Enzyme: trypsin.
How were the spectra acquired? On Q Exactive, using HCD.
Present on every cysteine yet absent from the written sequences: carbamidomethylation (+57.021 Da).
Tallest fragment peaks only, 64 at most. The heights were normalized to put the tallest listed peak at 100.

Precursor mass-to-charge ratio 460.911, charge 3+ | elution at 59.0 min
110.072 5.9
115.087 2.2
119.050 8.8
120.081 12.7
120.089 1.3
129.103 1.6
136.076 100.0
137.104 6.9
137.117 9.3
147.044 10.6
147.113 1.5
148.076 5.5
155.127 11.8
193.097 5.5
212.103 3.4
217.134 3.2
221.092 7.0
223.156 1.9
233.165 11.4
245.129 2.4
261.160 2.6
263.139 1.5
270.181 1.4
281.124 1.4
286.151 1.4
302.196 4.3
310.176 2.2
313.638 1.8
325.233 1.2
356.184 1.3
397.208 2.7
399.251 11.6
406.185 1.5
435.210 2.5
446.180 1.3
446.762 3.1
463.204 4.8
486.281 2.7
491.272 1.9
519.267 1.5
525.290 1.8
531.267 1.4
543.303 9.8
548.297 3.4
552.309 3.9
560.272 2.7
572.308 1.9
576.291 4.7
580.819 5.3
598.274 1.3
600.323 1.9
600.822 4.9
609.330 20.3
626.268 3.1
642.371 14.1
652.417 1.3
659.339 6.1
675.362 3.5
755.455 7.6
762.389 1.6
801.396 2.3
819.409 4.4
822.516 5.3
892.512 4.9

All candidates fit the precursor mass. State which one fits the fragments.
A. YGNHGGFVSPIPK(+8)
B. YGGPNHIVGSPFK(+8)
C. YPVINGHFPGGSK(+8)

B (YGGPNHIVGSPFK(+8)).

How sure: very strong, 99%
Fragment annotation: 110.07 [immonium H]; 120.08 [immonium F]; 136.08 [immonium Y]; 137.12 [y_1-H2O]; 155.13 [y_1]; 193.10 [a_2]; 212.10 [int. PN]; 217.13 [int. PF-CO]; 221.09 [b_2]; 245.13 [int. PF]; 270.18 [int. IVG]; 302.20 [y_2]; 313.64 [b_6++]; 399.25 [y_3]; 406.19 [int. GPNH]; 446.76 [y_8++]; 486.28 [y_4]; 525.29 [y_5-H2O]; 531.27 [b_11-H2O++]; 543.30 [y_5]; 552.31 [y_10++]; 572.31 [y_11-NH3++]; 580.82 [y_11++]; 598.27 [a_6]; 600.32 [y_12-H2O++]; 600.82 [y_12-NH3++]; 609.33 [y_12++]; 626.27 [b_6]; 642.37 [y_6]; 755.46 [y_7]; 892.51 [y_8]